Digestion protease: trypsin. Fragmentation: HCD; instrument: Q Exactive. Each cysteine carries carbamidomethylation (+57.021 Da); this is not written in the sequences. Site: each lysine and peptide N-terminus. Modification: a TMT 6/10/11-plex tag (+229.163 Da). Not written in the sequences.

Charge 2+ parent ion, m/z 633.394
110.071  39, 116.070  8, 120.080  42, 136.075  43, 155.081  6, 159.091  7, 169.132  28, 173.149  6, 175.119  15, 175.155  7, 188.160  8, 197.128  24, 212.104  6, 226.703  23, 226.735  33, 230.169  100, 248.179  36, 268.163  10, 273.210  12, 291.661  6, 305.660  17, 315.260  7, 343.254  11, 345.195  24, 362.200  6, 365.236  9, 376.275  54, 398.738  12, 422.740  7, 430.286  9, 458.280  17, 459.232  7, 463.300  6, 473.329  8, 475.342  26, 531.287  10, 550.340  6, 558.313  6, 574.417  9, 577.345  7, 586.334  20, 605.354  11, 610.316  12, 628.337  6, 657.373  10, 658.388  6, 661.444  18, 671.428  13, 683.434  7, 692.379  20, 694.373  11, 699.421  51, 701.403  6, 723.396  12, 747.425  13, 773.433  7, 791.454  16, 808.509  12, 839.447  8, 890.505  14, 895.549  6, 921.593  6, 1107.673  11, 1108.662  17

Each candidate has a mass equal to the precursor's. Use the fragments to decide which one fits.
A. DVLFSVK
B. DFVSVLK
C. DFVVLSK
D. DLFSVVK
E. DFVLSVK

Candidate D.

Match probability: 99%
Peak annotations: 376.275 [y(1)]; 475.342 [y(2)]; 574.417 [y(3)]; 661.444 [y(4)]; 808.509 [y(5)]; 921.593 [y(6)]; 345.195 [b(1)]; 458.280 [b(2)]; 605.354 [b(3)]; 692.379 [b(4)]; 791.454 [b(5)]; 890.505 [b(6)]; 773.433 [b(5)-H2O]; 430.286 [a(2)]; 577.345 [a(3)]; 120.080 [immonium F]; 230.169 [whole tag]